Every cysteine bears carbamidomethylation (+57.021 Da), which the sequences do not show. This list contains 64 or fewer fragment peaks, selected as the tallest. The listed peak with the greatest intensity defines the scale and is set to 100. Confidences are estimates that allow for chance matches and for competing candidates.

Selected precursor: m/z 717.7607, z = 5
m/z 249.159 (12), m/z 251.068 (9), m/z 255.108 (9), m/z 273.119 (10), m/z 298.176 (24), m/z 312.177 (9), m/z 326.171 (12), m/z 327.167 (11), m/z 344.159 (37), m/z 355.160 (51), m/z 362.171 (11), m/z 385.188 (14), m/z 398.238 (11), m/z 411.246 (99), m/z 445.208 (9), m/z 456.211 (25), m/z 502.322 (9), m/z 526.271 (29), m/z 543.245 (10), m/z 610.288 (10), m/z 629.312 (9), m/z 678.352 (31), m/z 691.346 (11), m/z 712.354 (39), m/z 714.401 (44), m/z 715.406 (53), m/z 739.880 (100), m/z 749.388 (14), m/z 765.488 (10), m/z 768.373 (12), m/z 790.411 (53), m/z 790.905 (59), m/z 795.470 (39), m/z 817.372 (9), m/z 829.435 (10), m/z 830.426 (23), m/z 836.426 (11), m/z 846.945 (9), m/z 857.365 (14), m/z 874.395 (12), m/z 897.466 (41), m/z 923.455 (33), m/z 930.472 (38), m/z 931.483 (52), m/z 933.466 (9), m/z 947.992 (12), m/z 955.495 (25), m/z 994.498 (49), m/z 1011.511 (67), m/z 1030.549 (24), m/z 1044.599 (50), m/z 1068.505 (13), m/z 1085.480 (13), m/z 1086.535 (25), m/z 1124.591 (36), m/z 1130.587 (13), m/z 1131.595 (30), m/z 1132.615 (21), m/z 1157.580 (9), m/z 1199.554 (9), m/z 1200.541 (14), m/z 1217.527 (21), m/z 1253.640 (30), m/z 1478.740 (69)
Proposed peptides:
1) IVQTYHVNMAGTNPYTTITPQEINGKWDHVR picked at isotope +1 - 0.85
Elemental formula: C159H243N45O48S
Calculated mass: 3582.7678 Da
Cleavages seen: 15 of 30
Observed mass: 3583.767 Da (M+1 peak)
Stretches of unproven order: I1-N8, G11-Y15, G25-K26, H29-R31
Peak annotations: 255.108 = int(GTN-H2O) | 273.119 = int(GTN) | 327.167 = int(TPQ) | 344.159 = int(AGTN) | 355.160 = int(PQE) | 362.171 = int(PYT) | 411.246 = y3 | 456.211 = int(TPQE) | 526.271 = y4 | 691.346 = y11²⁺ | 712.354 = y5 | 739.880 = y12²⁺ | 790.411 = y13²⁺ | 846.945 = y14²⁺ | 897.466 = y7 | 947.992 = y16²⁺ | 955.495 = b8 | 994.498 = y8-NH3 | 1011.511 = y8 | 1086.535 = b9 | 1124.591 = y9 | 1157.580 = b10 | 1253.640 = y10 | 1478.740 = y12

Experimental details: The sample derives from Homo sapiens. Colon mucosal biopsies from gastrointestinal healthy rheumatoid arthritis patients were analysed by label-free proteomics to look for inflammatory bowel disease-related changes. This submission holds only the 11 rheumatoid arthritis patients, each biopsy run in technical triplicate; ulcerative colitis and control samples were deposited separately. Sample details: material: colon mucosa biopsy; clinical group: rheumatoid arthritis, gastrointestinal healthy; method: label-free LC-MS/MS, Q Exactive Plus, positive DDA. The proteins were cleaved with trypsin. The fragments were produced by HCD.